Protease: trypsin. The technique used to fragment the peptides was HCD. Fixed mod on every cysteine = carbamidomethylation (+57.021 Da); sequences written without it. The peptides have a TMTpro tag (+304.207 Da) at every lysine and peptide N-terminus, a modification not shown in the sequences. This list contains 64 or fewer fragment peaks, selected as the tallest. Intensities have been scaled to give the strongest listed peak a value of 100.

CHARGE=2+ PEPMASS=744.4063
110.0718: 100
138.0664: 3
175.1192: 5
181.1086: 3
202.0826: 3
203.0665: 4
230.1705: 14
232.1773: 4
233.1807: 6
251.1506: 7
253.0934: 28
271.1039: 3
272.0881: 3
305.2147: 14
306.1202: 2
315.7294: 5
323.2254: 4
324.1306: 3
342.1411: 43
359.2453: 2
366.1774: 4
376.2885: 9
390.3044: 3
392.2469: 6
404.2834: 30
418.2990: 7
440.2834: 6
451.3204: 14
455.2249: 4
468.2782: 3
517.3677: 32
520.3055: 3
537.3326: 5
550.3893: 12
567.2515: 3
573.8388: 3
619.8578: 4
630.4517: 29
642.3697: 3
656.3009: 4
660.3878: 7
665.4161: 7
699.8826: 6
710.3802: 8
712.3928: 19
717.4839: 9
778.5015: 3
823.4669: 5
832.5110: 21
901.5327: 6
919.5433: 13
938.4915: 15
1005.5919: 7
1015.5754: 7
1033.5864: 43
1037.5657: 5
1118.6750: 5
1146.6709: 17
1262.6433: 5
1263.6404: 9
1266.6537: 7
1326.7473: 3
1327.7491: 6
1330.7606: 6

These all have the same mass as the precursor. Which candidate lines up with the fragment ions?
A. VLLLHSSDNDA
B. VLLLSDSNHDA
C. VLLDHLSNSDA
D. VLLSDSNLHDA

Option D. The number of matched b and y ions is 5 for A, 7 for B, 5 for C and 13 for D.

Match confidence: secure
Peak annotations:
110.07,imm. H
202.08,int SN
203.07,int SD
251.15,int LH
253.09,int HD
305.21,intact tag
324.13,y_3-H2O
342.14,y_3
366.18,int LHD
376.29,a_1
404.28,b_1
455.22,y_4
517.37,b_2
630.45,b_3
642.37,b_9 2+
656.30,y_6
699.88,b_10 2+
717.48,b_4
832.51,b_5
901.53,b_6-H2O
919.54,b_6
1005.59,a_7
1015.58,b_7-H2O
1033.59,b_7
1118.68,a_8
1146.67,b_8